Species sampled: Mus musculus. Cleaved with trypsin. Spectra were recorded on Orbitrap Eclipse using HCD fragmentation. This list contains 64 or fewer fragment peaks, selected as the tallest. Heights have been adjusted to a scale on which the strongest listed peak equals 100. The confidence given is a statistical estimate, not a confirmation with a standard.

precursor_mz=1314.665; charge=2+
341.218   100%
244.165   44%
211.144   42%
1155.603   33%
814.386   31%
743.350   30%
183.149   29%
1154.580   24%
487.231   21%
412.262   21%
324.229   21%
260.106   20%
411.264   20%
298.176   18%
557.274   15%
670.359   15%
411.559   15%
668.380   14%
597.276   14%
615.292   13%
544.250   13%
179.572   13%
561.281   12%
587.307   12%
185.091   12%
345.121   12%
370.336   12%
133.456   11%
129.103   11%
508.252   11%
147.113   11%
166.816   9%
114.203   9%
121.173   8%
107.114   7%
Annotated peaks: 147.113: y1 +K, 244.165: y2 +P, 341.218: y3 +P, 260.106: b2 +VC(+57.02), 557.274: b5 +SPI, 670.359: b6 +I, 129.103: y1-18, 298.176: int SPI, 324.229: int PII, 345.121: int C(+57.02)SP, 487.231: int PGAGGF
Suggested sequence: VC(+57.02)SPIISGLYQGAGAPGAGGFGAQAPPK [90%]
PTMs: carbamidomethylation on C2
Molecular formula: C117H182N32O35S
Monoisotopic mass: 2627.3166 Da
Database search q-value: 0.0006
Residues the ladder does not order: V1-C2, S3-I5, S7-A25